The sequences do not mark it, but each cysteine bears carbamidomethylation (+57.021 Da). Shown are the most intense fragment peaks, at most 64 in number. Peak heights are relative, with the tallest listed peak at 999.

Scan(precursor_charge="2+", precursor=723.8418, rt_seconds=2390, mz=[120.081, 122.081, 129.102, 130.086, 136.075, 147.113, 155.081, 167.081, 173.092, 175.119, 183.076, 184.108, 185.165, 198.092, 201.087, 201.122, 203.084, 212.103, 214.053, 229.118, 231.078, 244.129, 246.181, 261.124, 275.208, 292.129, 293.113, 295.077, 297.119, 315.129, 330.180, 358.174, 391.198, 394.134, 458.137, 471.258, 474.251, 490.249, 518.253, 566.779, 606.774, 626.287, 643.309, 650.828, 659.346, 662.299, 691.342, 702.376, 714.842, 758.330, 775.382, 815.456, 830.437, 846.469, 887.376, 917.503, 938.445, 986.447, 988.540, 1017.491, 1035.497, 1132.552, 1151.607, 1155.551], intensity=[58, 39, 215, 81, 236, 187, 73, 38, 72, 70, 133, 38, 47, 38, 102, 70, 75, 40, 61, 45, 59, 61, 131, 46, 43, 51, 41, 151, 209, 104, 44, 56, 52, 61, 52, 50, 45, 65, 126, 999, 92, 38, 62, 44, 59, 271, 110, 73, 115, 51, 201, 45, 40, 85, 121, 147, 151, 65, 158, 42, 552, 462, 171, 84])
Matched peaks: 129.102 [y1-H2O]; 130.086 [y1-NH3]; 136.075 [immonium Y]; 147.113 [y1]; 173.092 [a2]; 183.076 [b2-H2O]; 184.108 [NP-CO internal]; 201.087 [b2]; 201.122 [EV-CO internal]; 212.103 [NP internal]; 229.118 [EV internal]; 246.181 [y2]; 261.124 [PY internal]; 297.119 [b3-H2O]; 315.129 [b3]; 358.174 [PPY internal]; 471.258 [PPYI internal]; 490.249 [y4]; 518.253 [y9^2]; 566.779 [y10^2]; 643.309 [PPYIGD internal]; 662.299 [y6]; 775.382 [y7]; 938.445 [y8]; 1017.491 [y9-H2O]; 1035.497 [y9]; 1132.552 [y10]
Peptide: EANPPYIGDDEVK
Est. probability: 0.99
Elemental formula: C63H95N15O24; Theoretical neutral mass: 1445.6674 Da; Precursor mass error: +1.1 ppm; Intensity explained: 64%; Bond coverage: 9 of 12; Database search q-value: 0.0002; Stretches of unproven order: E1-A2, G8-D9, D10-E11

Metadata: Protease used: trypsin. Fragmentation method: HCD.